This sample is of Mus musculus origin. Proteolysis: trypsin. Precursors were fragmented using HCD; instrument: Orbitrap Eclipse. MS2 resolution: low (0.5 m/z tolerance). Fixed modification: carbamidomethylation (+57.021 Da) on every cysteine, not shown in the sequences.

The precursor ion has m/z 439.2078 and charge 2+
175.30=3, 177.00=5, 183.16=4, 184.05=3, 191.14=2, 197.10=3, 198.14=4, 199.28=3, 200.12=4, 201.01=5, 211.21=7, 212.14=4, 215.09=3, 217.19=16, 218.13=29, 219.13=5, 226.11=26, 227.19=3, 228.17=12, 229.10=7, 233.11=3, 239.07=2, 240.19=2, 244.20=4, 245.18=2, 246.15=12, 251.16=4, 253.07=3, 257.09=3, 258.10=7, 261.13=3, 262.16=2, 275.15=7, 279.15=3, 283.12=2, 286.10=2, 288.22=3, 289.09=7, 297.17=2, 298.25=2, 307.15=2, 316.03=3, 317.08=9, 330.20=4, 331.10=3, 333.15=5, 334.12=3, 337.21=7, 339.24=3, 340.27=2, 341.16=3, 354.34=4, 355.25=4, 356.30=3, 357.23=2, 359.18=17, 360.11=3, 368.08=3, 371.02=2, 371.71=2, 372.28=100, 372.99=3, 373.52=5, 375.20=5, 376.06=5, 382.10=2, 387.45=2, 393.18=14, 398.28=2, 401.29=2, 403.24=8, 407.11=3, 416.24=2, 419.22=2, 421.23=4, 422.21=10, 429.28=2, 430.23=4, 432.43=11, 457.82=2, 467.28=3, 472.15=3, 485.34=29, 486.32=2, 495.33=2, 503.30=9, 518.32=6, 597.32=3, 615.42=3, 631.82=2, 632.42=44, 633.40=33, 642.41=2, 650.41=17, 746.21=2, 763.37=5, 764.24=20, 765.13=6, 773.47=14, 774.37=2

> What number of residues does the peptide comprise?
The peptide is 8 residues long.

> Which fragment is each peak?
| m/z | ion |
|---|---|
| 632.42 | y6 |
| 218.13 | a2 |
| 485.34 | y5-H2O |
| 246.15 | b2 or y2 |
| 228.17 | b2-H2O or y2-H2O |
| 432.43 | y4 |
| 503.30 | y5 |
| 317.08 | y3 or y6++ |
| 375.20 | b3 |
| 763.37 | y7 |

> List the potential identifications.
NMEADAVK
Conf.: 98%
Other possibilities: none found